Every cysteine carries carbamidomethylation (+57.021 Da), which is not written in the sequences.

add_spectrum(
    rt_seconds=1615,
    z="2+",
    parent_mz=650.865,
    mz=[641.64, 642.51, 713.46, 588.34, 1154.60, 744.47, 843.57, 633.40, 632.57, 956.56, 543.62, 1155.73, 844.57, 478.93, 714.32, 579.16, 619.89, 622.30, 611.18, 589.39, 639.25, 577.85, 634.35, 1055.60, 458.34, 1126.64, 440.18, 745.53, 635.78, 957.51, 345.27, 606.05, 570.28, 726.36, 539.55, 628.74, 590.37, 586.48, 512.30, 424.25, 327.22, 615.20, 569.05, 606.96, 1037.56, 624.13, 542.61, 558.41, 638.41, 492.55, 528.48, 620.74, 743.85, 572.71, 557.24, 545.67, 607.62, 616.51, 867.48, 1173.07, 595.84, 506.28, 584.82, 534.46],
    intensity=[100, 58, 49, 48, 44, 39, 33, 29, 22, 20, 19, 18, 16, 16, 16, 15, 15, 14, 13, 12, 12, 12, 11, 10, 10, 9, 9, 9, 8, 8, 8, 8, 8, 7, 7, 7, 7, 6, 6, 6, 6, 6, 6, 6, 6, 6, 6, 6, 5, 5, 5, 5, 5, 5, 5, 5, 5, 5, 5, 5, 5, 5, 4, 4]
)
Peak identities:
588.34: y6
744.47: y7 +R
843.57: y8 +V
956.56: y9 +L
478.93: y9²⁺
543.62: y10²⁺ +E
579.16: y11²⁺ +A
345.27: b4
458.34: b5 +L
557.24: b6 +V
713.46: b7 +R
867.48: b9 +PG
1055.60: b11 +TS
1154.60: b12 +V
577.85: b12²⁺
327.22: b4-H2O
440.18: b5-H2O
1037.56: b11-H2O
1126.64: a12
641.64: p-H2O²⁺
589.39: y6 isotope
714.32: b7 isotope
745.53: y7 isotope
844.57: y8 isotope
957.51: y9 isotope
1155.73: b12 isotope
Shortlist:
1. SGAELVRPGTSVK, confident
PTMs: none
Formula: C55H97N17O19
Backbone bonds with an ion: 9 of 12
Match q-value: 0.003
Residues whose order the peaks leave open: S1-G2, P8-G9, T10-S11

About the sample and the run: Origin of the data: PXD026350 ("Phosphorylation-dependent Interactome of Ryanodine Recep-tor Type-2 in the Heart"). Taxonomy: Mus musculus. Experimental condition: material: heart ventricle lysate; treatment: IgG isotype control antibody. The sample was digested using trypsin. Spectra from LTQ Orbitrap Discovery, fragmentation method CID. Fragment tolerance: 0.5 m/z.